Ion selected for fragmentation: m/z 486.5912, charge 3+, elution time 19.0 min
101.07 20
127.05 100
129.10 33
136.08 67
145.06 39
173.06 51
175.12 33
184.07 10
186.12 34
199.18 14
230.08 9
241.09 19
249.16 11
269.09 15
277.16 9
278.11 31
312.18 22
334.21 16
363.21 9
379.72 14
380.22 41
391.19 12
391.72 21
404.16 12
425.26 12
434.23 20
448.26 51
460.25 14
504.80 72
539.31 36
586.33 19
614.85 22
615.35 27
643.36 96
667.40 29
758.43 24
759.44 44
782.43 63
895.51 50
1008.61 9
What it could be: {"GDGGYLLDKNLHR": "99%"}
Modifications: none
Precursor mass error: +6.5 ppm
Protein match: succinate dehydrogenase (SAMN02745219_01469, A0A1M6FHB4)
Location: 274-286
Measured neutral mass: 1456.752 Da
Identified fragments:
136.08 Imm-Y
145.06 a2
173.06 b2
175.12 y1
230.08 b3
249.16 internal YL-CO
269.09 b4-H2O
277.16 internal YL
278.11 internal GGY
312.18 y2
334.21 y5++
391.72 y6++
425.26 y3
448.26 y7++
504.80 y8++
539.31 y4
586.33 y9++
614.85 y10++
615.35 y10++ M+1
643.36 y11++
667.40 y5
782.43 y6
895.51 y7

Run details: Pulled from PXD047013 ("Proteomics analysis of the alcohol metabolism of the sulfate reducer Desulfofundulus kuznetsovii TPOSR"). In terms of species, the sample is from Desulfofundulus sp. TPOSR. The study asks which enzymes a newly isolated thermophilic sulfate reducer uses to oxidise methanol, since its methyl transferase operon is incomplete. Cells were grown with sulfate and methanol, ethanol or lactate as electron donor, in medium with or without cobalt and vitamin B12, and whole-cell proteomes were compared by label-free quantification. The sample: strain: TPOSR (DSM 110707); genome: GCF_011393055.1; material: cells; treatment: lactate (20 mM) as electron donor; time: mid-exponential phase. Digestion enzyme: trypsin. Instrument = Orbitrap Exploris 480; fragmentation = HCD.